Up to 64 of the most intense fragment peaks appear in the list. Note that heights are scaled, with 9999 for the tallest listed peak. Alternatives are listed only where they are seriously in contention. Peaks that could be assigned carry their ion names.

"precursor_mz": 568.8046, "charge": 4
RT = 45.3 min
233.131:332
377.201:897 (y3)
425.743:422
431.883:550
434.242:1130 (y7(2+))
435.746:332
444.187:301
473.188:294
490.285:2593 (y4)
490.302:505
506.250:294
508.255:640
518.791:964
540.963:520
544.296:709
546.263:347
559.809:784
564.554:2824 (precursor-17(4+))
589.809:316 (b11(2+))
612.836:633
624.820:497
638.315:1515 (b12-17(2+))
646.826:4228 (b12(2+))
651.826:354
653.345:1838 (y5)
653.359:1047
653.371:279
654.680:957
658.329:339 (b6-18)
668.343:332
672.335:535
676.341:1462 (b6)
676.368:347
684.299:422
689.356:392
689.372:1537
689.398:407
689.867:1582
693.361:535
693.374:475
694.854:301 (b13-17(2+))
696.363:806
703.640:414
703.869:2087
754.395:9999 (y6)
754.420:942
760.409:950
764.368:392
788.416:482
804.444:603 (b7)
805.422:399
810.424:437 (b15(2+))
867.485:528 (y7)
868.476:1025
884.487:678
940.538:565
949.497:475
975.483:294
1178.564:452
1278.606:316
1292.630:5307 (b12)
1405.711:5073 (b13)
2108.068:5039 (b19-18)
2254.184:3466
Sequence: GVDRFTKPYGGNILTYLTEK (0.90)
Mods: none | Chemical formula: C104H162N26O31 | Theoretical neutral mass: 2271.1899 Da | Intensity explained: 59% | Stretches of unproven order: G1-T6, P8-G11, T18-K20

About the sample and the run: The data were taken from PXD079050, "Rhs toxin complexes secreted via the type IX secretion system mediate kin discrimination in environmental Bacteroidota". Species of origin: Chryseobacterium nematophagum. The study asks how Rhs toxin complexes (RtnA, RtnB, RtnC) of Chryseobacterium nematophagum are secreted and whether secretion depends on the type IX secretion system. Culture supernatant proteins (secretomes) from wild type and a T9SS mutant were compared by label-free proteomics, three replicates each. The sample: material: culture supernatant (secreted proteins); genotype: wild type; time: overnight culture; extract: TCA precipitation. Proteolysis: trypsin. What were the spectra measured on? timsTOF HT.